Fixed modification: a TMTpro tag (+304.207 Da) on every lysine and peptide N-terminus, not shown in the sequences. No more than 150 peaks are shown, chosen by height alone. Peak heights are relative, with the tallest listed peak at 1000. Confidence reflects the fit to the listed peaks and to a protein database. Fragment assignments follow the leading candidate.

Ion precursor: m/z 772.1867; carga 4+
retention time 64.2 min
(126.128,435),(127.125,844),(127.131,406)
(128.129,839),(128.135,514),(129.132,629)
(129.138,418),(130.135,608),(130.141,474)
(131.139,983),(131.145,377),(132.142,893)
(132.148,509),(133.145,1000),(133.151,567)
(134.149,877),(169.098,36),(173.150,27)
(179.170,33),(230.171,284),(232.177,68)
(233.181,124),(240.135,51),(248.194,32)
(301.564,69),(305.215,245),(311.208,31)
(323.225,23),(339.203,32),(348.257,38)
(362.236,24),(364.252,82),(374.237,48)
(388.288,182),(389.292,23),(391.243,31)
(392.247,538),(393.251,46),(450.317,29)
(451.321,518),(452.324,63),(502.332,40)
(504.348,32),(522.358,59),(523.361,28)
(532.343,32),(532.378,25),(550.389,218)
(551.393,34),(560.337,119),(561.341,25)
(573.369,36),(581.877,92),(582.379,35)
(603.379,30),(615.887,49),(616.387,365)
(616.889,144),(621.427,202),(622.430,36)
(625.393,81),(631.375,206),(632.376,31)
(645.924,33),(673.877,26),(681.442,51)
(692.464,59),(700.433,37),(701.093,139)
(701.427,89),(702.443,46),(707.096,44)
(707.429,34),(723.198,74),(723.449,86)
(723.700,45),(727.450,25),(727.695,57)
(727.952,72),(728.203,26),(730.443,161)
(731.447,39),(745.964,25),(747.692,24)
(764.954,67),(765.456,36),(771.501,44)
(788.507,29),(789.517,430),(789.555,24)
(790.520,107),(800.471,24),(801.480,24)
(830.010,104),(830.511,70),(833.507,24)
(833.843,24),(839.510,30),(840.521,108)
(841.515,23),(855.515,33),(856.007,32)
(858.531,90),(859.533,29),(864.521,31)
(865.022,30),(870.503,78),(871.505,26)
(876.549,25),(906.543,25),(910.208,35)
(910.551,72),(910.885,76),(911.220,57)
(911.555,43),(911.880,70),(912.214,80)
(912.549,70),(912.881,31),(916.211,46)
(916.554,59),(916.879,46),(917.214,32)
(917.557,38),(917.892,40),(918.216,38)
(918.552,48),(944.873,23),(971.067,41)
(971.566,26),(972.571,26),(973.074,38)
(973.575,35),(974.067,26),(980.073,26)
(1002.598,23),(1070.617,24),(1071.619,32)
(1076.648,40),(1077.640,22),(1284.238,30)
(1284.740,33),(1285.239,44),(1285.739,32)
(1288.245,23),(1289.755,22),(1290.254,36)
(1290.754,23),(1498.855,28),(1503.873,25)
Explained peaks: 451.321 = y1; 550.389 = y2; 621.427 = y3; 692.464 = y4; 789.517 = y5; 392.247 = b1; 560.337 = b3; 631.375 = b4; 730.443 = b5; 581.877 = b6(2+); 532.378 = y2-H2O; 858.531 = y6-H3PO4; 645.924 = y7-H3PO4(2+); 681.442 = y8-H3PO4(2+); 745.964 = y9-H3PO4(2+); 830.010 = y11-H3PO4(2+); 573.369 = b6-NH3(2+); 616.387 = b7-H3PO4(2+); 700.433 = b9-H3PO4(2+); 764.954 = b10-H3PO4(2+); 800.471 = b11-H3PO4(2+); 364.252 = a1; 532.343 = a3; 603.379 = a4; 702.443 = a5; 747.692 = parent-H3PO4(4+); 169.098 = int PA; 240.135 = int PAA; 339.203 = int PAAV; 504.348 = int AK; 801.480 = int PAEAK; 305.215 = cleaved tag; 126.128 = reporter ion; 127.125 = reporter ion; 127.131 = reporter ion; 128.129 = reporter ion; 128.135 = reporter ion; 129.132 = reporter ion; 129.138 = reporter ion; 130.135 = reporter ion; 130.141 = reporter ion; 131.139 = reporter ion; 131.145 = reporter ion; 132.142 = reporter ion; 132.148 = reporter ion; 133.145 = reporter ion; 133.151 = reporter ion; 134.149 = reporter ion; 393.251 = b1 13C; 452.324 = y1 13C; 551.393 = y2 13C; 561.341 = b3 13C; 582.379 = b6(2+) 13C; 616.889 = b7-H3PO4(2+) 13C; 622.430 = y3 13C; 632.376 = b4 13C; 731.447 = b5 13C; 765.456 = b10-H3PO4(2+) 13C; 790.520 = y5 13C; 830.511 = y11-H3PO4(2+) 13C; 859.533 = y6-H3PO4 13C
Top candidate: SPAAVKS[Phospho]PAEAKS[Phospho]PAAVK, secure, 99%
Modified residues: phosphorylation on S7 and phosphorylation on S13
Formula: C107[13C]28H231N25[15N]8O42P2
Calculated monoisotopic mass: 3084.7132 Da
Precursor mass error: +1.5 ppm
Intensity explained: 78%
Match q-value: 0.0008
Protein match: Neurofilament heavy polypeptide (Nefh, P19246)
Location: 721-738
Organism: Mus musculus
Precursor neutral mass: 3084.718 Da
Residues the ladder does not order: P2-A3, S7-S13

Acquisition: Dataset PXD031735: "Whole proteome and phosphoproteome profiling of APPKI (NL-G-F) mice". The biological material was derived from Mus musculus. The sample: material: brain. Proteins were subjected to digestion with trypsin. Spectra from Q Exactive HF, fragmentation method HCD.